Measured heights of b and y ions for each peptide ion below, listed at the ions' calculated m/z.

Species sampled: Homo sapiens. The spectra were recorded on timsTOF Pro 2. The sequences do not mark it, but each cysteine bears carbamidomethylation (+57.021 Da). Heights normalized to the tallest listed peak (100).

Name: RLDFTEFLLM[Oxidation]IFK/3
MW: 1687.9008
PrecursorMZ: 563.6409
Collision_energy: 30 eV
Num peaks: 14
294.181 56 y2
385.219 38 b3
407.265 36 y3
511.769 26 b8^2+
532.288 29 b4
554.301 21 y4
633.336 59 b5
667.385 100 y5
762.378 66 b6
780.469 33 y6
909.446 33 b7
927.537 60 y7
1022.531 23 b8
1056.580 40 y8

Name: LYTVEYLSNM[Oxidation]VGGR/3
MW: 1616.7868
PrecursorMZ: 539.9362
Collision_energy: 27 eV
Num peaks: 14
368.674 64 y7^2+
388.230 40 y4
425.216 79 y8^2+
477.271 99 b4
535.266 36 y5
606.313 100 b5
649.309 72 y6
671.327 39 y12^2+
736.341 62 y7
769.377 37 b6
849.425 25 y8
1012.488 25 y9
1141.531 59 y10
1230.571 16 b10

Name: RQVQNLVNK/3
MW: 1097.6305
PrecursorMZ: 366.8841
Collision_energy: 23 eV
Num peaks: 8
285.167 100 b2
360.224 51 y3
384.235 98 b3
473.308 26 y4
512.294 66 b4
587.351 61 y5
626.337 95 b5
739.421 60 b6